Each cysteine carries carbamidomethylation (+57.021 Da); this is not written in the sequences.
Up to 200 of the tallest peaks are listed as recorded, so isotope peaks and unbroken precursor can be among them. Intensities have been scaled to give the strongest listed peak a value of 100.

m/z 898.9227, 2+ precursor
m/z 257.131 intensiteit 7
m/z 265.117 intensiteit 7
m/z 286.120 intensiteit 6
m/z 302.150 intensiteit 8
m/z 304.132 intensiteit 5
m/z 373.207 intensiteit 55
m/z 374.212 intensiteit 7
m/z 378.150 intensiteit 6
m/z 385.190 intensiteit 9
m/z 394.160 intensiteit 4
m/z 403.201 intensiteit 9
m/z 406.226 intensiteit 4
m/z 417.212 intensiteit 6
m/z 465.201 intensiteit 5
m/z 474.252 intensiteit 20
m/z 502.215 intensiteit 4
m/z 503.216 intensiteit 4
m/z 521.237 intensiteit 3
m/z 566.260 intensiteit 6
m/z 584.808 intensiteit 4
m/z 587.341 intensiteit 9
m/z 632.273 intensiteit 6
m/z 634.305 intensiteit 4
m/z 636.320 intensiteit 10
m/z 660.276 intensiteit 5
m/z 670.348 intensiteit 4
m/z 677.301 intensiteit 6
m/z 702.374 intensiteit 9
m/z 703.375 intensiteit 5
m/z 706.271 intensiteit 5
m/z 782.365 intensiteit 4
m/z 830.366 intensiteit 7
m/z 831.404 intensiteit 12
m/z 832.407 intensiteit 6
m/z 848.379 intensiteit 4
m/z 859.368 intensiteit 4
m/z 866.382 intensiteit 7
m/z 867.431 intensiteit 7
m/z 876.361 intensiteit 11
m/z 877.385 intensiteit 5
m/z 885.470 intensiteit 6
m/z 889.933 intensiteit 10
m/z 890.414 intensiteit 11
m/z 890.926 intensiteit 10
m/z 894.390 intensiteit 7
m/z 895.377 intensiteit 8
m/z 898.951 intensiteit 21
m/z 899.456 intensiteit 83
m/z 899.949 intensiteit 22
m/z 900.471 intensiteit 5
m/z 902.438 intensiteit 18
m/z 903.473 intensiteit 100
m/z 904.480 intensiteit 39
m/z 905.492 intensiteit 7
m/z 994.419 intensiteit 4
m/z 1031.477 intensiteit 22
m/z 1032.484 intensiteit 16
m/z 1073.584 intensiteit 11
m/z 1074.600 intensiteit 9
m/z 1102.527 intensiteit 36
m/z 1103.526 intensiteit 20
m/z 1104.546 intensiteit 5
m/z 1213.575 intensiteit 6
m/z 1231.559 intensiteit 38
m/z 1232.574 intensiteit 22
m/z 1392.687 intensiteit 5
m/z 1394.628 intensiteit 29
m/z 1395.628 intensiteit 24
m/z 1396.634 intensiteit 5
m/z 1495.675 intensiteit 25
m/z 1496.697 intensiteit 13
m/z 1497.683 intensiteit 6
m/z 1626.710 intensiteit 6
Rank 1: VAMTYEAEAEDLTPEK
How sure: 0.90
Mods: none; Monoisotopic mass: 1795.8186 Da; Residues whose order the peaks leave open: V1-A2, P14-K16
Labelled peaks: 373.207: y3; 1231.559: y11; 1102.527: y10; 1394.628: y12; 1495.675: y13; 1395.628: y12 isotope; 1031.477: y9; 1103.526: y10 isotope; 474.252: y4; 902.438: y8; 1032.484: y9 isotope; 831.404: y7; 890.414: precursor-NH3++; 702.374: y6; 403.201: b4; 587.341: y5; 385.190: b4-H2O; 895.377: b8; 302.150: b3; 265.117: TY internal; 374.212: y3 isotope; 1213.575: y11-H2O; 286.120: AMT-H2O internal; 677.301: b6-H2O; 566.260: b5; 832.407: y7 isotope; 1626.710: y14; 877.385: b8-H2O; 703.375: y6 isotope; 1396.634: y12 2nd isotope; 304.132: AMT internal; 394.160: TYE internal

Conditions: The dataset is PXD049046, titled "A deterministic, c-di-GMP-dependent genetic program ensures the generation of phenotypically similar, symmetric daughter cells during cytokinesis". organism=Myxococcus xanthus. Conditions of this sample: material: cells; treatment: biotin 100 µM and cephalexin 35 µg/ml; time: 4 h; medium: 1% CTT liquid medium; extract: streptavidin enrichment of biotinylated proteins, on-bead tryptic digest. Digestion was done with trypsin. Recorded with HCD fragmentation (instrument: Orbitrap Exploris 480).